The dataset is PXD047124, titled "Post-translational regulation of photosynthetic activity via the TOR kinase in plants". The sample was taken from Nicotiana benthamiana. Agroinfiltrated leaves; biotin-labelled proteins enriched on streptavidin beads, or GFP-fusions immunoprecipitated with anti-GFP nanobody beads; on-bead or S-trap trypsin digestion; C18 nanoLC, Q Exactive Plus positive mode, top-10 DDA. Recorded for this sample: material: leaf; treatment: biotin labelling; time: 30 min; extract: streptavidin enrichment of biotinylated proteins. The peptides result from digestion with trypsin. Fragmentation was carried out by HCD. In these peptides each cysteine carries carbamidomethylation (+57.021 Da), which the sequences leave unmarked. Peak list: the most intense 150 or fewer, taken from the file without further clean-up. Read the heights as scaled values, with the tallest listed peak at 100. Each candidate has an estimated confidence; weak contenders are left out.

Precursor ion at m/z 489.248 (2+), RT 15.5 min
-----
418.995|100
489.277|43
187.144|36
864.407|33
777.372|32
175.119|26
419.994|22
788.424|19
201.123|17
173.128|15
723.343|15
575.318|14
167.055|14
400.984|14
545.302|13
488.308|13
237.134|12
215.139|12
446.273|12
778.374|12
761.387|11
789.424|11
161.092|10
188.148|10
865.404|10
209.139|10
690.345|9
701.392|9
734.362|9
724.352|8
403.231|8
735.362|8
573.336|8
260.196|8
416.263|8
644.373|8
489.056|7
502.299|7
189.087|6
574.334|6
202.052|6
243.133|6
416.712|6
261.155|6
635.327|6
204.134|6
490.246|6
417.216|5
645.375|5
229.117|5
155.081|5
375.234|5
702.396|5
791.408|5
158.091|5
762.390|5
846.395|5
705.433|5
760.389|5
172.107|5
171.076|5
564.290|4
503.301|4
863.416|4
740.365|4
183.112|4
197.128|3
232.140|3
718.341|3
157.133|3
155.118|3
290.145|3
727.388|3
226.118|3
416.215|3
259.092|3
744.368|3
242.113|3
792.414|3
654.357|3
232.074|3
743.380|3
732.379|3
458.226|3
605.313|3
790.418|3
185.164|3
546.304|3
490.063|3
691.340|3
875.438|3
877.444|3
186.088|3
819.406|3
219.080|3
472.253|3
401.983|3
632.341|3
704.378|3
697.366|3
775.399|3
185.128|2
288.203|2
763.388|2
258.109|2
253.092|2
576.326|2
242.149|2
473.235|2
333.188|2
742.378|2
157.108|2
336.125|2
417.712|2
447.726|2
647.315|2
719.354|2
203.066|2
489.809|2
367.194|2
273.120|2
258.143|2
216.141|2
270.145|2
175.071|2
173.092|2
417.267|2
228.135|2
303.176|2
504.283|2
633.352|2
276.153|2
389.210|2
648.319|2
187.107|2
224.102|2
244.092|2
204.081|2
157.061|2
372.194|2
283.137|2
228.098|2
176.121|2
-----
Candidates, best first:
1. LSSDEASLR, 0.99
Molecular formula: C39H68N12O17
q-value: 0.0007
Measured neutral mass: 976.481 Da
Annotation: {"864.407": "y8+", "777.372": "y7+", "175.119": "y1+", "201.123": "b2+", "173.128": "a2+", "575.318": "y5+", "446.273": "y4+", "778.374": "y7+ 13C", "865.404": "y8+ 13C", "690.345": "y6+", "375.234": "y3+", "158.091": "y1-NH3+", "846.395": "y8-H2O+", "183.112": "b2-H2O+", "288.203": "y2+", "576.326": "y5+ 13C", "157.108": "y1-H2O+", "270.145": "b3-H2O+", "176.121": "y1+ 13C"}
Likely co-fragmented peptide: TSSGVEGIAR, charge 2, m/z 488.76; its peaks: b2+ 189.087, y4+ 416.263, y5+ 545.302, y6+ 644.373, y7+ 701.392, y8+ 788.424